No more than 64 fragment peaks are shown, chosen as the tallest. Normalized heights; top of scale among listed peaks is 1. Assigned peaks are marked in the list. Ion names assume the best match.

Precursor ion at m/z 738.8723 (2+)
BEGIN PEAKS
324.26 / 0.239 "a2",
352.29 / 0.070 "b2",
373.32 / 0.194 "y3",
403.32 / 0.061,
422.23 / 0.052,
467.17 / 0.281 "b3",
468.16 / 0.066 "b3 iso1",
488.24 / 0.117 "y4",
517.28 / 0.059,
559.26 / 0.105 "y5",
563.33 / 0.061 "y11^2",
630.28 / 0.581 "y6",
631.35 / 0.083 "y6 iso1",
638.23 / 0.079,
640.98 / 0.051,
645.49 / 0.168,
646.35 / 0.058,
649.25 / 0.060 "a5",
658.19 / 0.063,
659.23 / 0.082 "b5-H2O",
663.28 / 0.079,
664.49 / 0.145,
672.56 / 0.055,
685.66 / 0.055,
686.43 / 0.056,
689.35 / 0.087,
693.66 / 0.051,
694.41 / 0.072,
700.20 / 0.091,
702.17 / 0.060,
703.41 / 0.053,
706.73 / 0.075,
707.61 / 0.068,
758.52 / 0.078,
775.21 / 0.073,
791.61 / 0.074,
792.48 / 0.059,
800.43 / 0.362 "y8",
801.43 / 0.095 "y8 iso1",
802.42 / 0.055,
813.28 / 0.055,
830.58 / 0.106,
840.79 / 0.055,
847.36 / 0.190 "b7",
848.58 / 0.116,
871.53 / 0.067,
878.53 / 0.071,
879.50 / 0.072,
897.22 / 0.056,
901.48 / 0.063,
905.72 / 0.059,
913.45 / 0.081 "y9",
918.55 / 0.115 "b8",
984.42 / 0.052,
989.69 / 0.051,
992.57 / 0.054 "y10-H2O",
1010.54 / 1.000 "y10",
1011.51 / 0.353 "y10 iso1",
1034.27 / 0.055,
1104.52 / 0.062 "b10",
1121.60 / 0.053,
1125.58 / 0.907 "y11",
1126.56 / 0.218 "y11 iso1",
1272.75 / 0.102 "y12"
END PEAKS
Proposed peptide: [Carbamidomethyl]-FFDPLGLAADPEK - 75%
Measured neutral mass: 1475.730 Da

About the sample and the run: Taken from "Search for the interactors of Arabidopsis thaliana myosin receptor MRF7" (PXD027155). The origin of the sample is Arabidopsis thaliana. The protease used was trypsin. Spectra were recorded on LTQ Orbitrap Velos using CID fragmentation. Fragment m/z values are accurate only to about 0.5.